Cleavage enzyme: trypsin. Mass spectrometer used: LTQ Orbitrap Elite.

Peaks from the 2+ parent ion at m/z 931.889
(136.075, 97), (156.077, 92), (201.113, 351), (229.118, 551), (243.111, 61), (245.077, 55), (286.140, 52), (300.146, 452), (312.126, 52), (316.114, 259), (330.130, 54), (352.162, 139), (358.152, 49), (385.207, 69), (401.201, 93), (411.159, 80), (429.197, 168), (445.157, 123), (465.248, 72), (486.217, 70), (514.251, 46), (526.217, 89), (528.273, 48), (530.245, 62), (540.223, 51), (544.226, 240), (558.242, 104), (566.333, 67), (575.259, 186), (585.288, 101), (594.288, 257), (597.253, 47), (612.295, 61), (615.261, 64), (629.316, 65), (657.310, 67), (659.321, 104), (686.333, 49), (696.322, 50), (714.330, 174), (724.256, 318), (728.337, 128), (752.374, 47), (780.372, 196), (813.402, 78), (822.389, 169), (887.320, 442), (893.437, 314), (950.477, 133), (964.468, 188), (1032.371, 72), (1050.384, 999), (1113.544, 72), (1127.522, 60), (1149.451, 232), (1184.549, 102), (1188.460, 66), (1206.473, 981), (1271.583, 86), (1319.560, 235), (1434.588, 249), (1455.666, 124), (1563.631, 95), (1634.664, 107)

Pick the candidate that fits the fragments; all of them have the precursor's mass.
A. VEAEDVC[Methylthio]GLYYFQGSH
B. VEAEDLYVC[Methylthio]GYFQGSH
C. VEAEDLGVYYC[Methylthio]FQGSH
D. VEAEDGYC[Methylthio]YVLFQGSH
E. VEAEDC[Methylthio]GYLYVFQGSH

C, which is VEAEDLGVYYC[Methylthio]FQGSH. For the b and y ions, the match counts are 10 for A, 12 for B, 17 for C, 11 for D and 12 for E.

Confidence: secure
Annotated peaks: [(136.075, "imm(Y)"), (156.077, "y1"), (229.118, "b2"), (243.111, "y2"), (245.077, "ED internal"), (286.140, "DLG internal"), (316.114, "AED internal"), (330.130, "EAE internal"), (385.207, "DLGV internal"), (401.201, "a4"), (411.159, "y4-17"), (429.197, "b4"), (445.157, "EAED internal"), (526.217, "b5-18"), (544.226, "b5"), (575.259, "y5"), (629.316, "a6"), (657.310, "b6"), (686.333, "a7"), (696.322, "b7-18"), (714.330, "b7"), (724.256, "y6"), (813.402, "b8"), (887.320, "y7"), (1032.371, "y8-18"), (1050.384, "y8"), (1149.451, "y9"), (1188.460, "y10-18"), (1206.473, "y10"), (1319.560, "y11"), (1434.588, "y12"), (1634.664, "y14")]